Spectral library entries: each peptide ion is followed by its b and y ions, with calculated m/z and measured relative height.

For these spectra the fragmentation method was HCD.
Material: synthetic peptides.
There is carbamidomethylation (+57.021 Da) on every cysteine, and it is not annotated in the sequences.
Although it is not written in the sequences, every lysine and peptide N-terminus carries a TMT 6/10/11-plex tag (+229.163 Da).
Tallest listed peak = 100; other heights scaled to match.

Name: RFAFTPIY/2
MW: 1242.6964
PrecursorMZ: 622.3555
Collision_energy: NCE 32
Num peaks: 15
182.081 13 y1
295.165 7 y2
376.226 7 b4(2+)
386.271 5 b1
392.218 27 y3
426.750 35 b5(2+)
475.276 64 b6(2+)
493.266 5 y4
531.819 100 b7(2+)
533.340 2 b2
604.377 5 b3
751.445 14 b4
852.493 46 b5
949.546 1 b6
1062.630 13 b7

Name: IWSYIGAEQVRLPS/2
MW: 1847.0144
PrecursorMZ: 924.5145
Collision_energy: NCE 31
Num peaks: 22
203.103 19 y2
316.187 5 y3
343.254 100 b1
472.288 25 y4
529.334 36 b2
571.356 6 y5
616.366 26 b3
699.415 16 y6
766.925 64 b11(2+)
779.429 34 b4
823.467 48 b12(2+)
828.457 31 y7
871.993 27 b13(2+)
892.513 44 b5
949.534 11 b6
956.516 45 y9
1020.572 13 b7
1069.600 21 y10
1149.614 12 b8
1232.663 10 y11
1319.695 25 y12
1505.775 33 y13

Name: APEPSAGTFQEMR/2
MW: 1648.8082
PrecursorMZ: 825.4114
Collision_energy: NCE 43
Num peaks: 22
175.119 52 y1
301.207 100 b1
306.159 63 y2
398.260 9 b2
435.202 7 y3
527.303 39 b3
562.264 2 y10(2+)
563.261 13 y4
624.355 1 b4
710.329 8 y5
711.387 10 b5
782.425 6 b6
811.377 4 y6
839.446 10 b7
868.398 13 y7
939.435 9 y8
940.494 7 b8
1026.467 13 y9
1087.562 3 b9
1123.520 45 y10
1252.563 4 y11
1349.615 23 y12

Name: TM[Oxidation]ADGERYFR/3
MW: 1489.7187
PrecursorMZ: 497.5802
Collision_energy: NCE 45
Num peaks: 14
175.119 84 y1
321.180 23 y4(2+)
322.187 34 y2
331.218 44 b1
385.701 2 y5(2+)
414.212 100 y6(2+)
478.253 12 b2
485.251 48 y3
507.244 10 y8(2+)
641.352 1 y4
664.317 2 b4
721.339 2 b5
827.416 2 y6
942.443 1 y7

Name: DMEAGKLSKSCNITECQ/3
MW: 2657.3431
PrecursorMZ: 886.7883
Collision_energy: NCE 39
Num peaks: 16
147.076 49 y1
307.107 43 y2
345.197 100 b1
476.238 22 b2
545.802 20 b6(2+)
602.344 12 b7(2+)
605.280 48 b3
645.860 6 b8(2+)
676.317 20 b4
733.339 11 b5
868.005 3 b10(2+)
1005.042 13 b12(2+)
1061.584 5 b13(2+)
1090.597 11 b6
1176.629 5 b15(2+)
1203.681 3 b7

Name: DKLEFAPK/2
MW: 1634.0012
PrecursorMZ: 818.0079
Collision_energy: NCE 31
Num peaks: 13
345.197 7 b1
376.276 7 y1
473.328 74 y2
544.366 22 y3
581.847 8 b6(2+)
645.913 100 y7(2+)
691.434 16 y4
702.455 8 b2
820.477 6 y5
933.561 7 y6
944.582 19 b4
1091.650 19 b5
1162.687 55 b6

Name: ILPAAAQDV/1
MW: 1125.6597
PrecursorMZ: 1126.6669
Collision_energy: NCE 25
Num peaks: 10
343.254 33 b1
456.338 100 b2
553.391 4 b3
624.428 27 b4
671.336 63 y7
695.465 52 b5
766.502 43 b6
784.420 36 y8
894.561 29 b7
1009.588 60 b8

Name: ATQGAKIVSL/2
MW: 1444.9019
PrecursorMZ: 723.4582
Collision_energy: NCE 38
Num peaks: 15
219.134 4 y2
301.207 40 b1
402.255 23 b2
508.319 84 b6(2+)
530.314 17 b3
564.861 100 b7(2+)
587.335 9 b4
614.395 90 b8(2+)
657.911 37 b9(2+)
788.544 7 y5
916.603 13 y7
1015.630 2 b6
1044.661 7 y8
1128.714 1 b7
1145.709 13 y9

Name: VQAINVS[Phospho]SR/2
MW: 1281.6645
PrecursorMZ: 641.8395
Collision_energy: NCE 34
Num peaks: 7
175.119 85 y1
262.151 56 y2
329.239 100 b1
457.297 65 b2
528.334 75 b3
755.461 64 b5
854.530 11 b6

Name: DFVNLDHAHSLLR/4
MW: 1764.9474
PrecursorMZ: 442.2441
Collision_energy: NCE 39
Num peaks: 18
175.119 25 y1
288.203 12 y2
313.193 3 y5(2+)
345.197 100 b1
401.287 7 y3
417.241 14 y7(2+)
474.754 7 y8(2+)
488.319 22 y4
492.266 87 b2
531.296 5 y9(2+)
571.296 3 b8(2+)
588.318 3 y10(2+)
591.334 16 b3
625.378 45 y5
696.415 35 y6
705.377 7 b4
833.474 9 y7
948.501 4 y8